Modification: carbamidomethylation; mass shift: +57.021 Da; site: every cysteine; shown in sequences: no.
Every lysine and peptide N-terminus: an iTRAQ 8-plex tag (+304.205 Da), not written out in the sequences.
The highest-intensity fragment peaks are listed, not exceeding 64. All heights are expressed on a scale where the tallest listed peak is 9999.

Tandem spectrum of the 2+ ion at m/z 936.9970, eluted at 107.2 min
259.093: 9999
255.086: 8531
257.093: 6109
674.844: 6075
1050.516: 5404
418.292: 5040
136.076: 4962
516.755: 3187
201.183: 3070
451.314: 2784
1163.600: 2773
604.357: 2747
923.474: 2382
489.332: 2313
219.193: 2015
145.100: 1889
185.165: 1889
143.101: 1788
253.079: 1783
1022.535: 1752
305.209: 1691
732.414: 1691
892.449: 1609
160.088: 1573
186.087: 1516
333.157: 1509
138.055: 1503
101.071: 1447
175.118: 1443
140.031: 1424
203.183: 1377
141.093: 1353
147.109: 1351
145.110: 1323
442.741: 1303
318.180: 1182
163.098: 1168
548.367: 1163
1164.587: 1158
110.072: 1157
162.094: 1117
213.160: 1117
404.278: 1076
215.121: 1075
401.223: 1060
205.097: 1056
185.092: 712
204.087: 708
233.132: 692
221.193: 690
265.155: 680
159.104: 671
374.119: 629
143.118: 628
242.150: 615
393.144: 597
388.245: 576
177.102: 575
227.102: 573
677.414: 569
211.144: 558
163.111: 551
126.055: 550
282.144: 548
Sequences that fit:
1. LADQCTGLQGFLVF (confidence 99%)
Chemical formula: C78[13C]7H133N20[15N]O24S
Calculated mass: 1871.9758 Da
Error: +1.9 ppm
Explained intensity: 21%
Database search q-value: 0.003
Observed mass: 1871.979 Da
Stretches of unproven order: T6-G7, Q9-L12, V13-F14
Matched peaks: b7 at 1050.516, b1 at 418.292, b8 at 1163.600, b3 at 604.357, b2 at 489.332, whole tag at 305.209, b4 at 732.414, b5 at 892.449, immonium Q at 101.071, y2 at 265.155

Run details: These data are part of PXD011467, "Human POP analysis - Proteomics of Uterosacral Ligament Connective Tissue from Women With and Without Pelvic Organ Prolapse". Source organism: Homo sapiens. Experimental condition: material: uterosacral ligament connective tissue. For digestion, trypsin was used. Which instrument? Q Exactive.